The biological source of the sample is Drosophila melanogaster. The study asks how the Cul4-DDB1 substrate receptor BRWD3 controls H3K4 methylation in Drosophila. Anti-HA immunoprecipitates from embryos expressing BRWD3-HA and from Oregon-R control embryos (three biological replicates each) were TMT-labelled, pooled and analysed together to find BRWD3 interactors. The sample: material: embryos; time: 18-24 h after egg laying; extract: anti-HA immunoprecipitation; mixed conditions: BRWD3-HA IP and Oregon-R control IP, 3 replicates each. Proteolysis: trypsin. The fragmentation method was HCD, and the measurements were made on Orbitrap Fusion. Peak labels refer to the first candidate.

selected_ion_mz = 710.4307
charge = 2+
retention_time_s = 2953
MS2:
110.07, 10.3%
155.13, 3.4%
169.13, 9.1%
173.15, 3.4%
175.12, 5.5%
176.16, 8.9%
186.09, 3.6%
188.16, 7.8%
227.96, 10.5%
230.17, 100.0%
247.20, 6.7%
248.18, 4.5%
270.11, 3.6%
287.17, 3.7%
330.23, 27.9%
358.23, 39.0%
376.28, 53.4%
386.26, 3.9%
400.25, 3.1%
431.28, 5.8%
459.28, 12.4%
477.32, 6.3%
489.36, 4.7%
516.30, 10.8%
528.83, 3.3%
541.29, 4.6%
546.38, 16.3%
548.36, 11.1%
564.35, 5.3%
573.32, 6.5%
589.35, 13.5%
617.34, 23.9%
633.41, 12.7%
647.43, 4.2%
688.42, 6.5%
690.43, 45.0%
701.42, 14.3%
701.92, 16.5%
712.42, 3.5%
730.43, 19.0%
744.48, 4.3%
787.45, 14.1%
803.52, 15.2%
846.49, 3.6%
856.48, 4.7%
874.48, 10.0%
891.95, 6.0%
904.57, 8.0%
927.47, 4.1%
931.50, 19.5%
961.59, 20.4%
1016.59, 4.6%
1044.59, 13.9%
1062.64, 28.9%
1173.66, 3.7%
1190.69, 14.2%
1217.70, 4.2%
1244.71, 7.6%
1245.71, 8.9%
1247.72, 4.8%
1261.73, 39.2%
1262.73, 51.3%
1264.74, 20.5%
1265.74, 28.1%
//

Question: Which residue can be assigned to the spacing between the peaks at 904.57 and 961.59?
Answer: Subtraction gives 57.02, which matches the residue mass of glycine (G) (57.02).

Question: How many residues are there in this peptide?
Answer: Peptide length = 10 residues.

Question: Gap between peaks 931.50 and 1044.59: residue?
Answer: Spacing 113.09 -> leucine or isoleucine (L/I), residue mass 113.08.

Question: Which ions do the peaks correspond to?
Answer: 230.17 = whole tag, 376.28 = y1, 690.43 = y5, 358.23 = b1, 1062.64 = y9, 330.23 = a1, 617.34 = b4, 961.59 = y8, 931.50 = b8, 730.43 = b5, 701.92 = precursor-NH3²⁺, 546.38 = y3, 803.52 = y6, 701.42 = precursor-H2O²⁺, 787.45 = b6, 1044.59 = b9, 589.35 = a4, 633.41 = y4, 459.28 = b2, 516.30 = b3, 874.48 = b7, 904.57 = y7, 431.28 = a2, 489.36 = y2, 856.48 = b7-H2O, 1016.59 = a9, 846.49 = a7, 712.42 = b5-H2O

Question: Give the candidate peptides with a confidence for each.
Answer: (tmt)-QTGTLGSGIK(tmt), probability 0.99

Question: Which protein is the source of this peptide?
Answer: Glutathione peroxidase (CG12013, Q86NS7), residues 194 to 203; it is shared, with other genes numbering 1.

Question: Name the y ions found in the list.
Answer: y1, y2, y3, y4, y5, y6, y7, y8 and y9.

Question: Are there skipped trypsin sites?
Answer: No missed cleavages.

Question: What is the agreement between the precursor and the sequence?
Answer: With a calculated m/z of 710.4322, the error comes to -2.1 ppm.